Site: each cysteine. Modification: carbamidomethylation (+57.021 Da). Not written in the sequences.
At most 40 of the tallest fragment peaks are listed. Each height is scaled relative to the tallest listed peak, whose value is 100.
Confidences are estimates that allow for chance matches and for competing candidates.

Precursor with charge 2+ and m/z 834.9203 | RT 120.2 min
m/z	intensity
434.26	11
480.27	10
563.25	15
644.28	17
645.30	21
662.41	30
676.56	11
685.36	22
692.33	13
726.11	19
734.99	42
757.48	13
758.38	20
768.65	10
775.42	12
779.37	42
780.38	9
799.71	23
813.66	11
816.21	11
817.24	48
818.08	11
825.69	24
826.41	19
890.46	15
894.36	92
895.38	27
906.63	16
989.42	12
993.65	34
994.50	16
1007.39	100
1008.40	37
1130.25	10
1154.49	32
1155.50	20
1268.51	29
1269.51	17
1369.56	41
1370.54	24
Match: SLVTNFLDSEETSVK (confidence 99%)
PTMs: none
Chemical formula: C72H117N17O28
Monoisotopic mass: 1667.8254 Da
Mass error: +0.4 ppm
Matched intensity: 74%
Cleavages seen: 10 of 14
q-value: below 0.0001
Peak labels:
434.26	11	y4
480.27	10	?
563.25	15	y5
644.28	17	b6-18
645.30	21	b6-17
662.41	30	b6
676.56	11	?
685.36	22	y12(2+)
692.33	13	y6
726.11	19	?
734.99	42	y13(2+)
757.48	13	?
758.38	20	b7-17
768.65	10	?
775.42	12	b7
779.37	42	y7
780.38	9	y7 isotope
799.71	23	?
813.66	11	?
816.21	11	?
817.24	48	?
818.08	11	?
825.69	24	p-18(2+)
826.41	19	?
890.46	15	b8
894.36	92	y8
895.38	27	y8 isotope
906.63	16	?
989.42	12	y9-18
993.65	34	?
994.50	16	?
1007.39	100	y9
1008.40	37	y9 isotope
1130.25	10	?
1154.49	32	y10
1155.50	20	y10 isotope
1268.51	29	y11
1269.51	17	y11 isotope
1369.56	41	y12
1370.54	24	y12 isotope

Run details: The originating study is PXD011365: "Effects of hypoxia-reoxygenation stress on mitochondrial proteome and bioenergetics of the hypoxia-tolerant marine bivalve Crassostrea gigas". Species: Magallana gigas. Conditions of this sample: material: gill mitochondria; extract: phosphoprotein-enriched mitochondrial proteins. Protein digestion was performed with trypsin. The peptide ions were fragmented by CID. Low-resolution MS/MS; allow 0.5 m/z on fragment masses.